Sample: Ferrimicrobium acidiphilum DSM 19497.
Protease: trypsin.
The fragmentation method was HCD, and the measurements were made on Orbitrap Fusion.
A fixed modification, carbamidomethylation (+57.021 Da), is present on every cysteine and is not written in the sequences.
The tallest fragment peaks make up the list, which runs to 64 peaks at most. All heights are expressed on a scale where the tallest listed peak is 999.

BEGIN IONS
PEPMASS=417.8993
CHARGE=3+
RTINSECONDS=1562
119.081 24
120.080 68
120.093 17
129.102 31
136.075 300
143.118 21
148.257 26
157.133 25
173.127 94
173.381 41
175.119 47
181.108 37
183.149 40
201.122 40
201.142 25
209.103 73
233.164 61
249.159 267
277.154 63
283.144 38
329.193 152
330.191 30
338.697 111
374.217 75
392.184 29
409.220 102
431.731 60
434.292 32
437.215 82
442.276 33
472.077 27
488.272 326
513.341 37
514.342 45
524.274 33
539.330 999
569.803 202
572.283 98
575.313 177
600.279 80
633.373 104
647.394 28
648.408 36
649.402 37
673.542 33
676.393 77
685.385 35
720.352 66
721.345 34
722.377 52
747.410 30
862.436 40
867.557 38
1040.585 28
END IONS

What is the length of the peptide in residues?
Residues: 11.

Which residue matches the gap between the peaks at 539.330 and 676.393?
Gap 137.063: histidine (H), residue mass 137.059.

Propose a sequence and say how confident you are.
IYLDAHPIPGR (99%)

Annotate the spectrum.
  539.330 y5
  488.272 y9++
  136.075 imm Y
  249.159 a2
  569.803 y10++
  329.193 y3
  338.697 y6++
  437.215 internal LDAH
  676.393 y6
  374.217 y7++
  209.103 internal AH
  277.154 b2
  431.731 y8++
  175.119 y1
  181.108 internal AH-CO
  442.276 y4
  392.184 internal YLD

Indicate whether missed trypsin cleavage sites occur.
Missed cleavages: none.

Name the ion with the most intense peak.
Peak at m/z 539.330, assigned y5: the last 5 residues (PIPGR), charge 1+.